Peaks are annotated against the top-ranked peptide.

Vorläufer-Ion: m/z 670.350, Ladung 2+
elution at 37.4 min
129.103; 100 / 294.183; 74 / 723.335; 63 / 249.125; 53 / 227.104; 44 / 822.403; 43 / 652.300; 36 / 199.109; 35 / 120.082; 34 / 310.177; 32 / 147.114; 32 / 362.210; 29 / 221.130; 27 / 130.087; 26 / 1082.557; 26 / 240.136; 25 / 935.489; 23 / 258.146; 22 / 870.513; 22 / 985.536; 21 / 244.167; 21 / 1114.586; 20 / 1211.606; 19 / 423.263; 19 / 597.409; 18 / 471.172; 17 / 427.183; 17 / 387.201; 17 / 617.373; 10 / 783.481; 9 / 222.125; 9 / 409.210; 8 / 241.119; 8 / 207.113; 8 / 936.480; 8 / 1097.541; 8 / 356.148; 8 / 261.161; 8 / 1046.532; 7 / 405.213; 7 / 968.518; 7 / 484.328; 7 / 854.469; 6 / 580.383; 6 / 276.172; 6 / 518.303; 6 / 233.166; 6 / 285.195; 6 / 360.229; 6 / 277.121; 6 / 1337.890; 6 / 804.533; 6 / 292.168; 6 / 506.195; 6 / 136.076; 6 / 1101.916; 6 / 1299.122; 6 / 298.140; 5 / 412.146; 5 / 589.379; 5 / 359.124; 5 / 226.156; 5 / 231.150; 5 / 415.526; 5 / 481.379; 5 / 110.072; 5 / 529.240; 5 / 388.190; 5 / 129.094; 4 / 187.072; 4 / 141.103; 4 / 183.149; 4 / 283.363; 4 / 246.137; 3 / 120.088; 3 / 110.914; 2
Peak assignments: 120.082 (F immonium) | 129.103 (y1-H2O) | 130.087 (y1-NH3) | 147.114 (y1) | 187.072 (int. GE) | 233.166 (int. FL-CO) | 240.136 (b2-H2O) | 241.119 (b2-NH3) | 249.125 (int. EF-CO) | 258.146 (b2) | 261.161 (int. FL) | 276.172 (y2-H2O) | 277.121 (int. EF) | 294.183 (y2) | 359.124 (int. GGED) | 360.229 (int. FLV) | 387.201 (b3-H2O) | 388.190 (b3-NH3) | 405.213 (b3) | 409.210 (y3) | 518.303 (b4) | 617.373 (b5) | 652.300 (y6) | 723.335 (y7) | 822.403 (y8) | 935.489 (y9) | 1046.532 (b10) | 1082.557 (y10) | 1211.606 (y11)
Best hit: KEFLVAGGEDFK
Estimated probability: 99%
Other possibilities: none
Modified residues: none
Chemical formula: C62H94N14O19
Share of listed intensity explained: 57%
Organism: Homo sapiens
Precursor neutral mass: 1338.685 Da
Residues whose order the peaks leave open: G7-E9

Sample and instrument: This one is from Homo sapiens. Method used for fragmentation: HCD.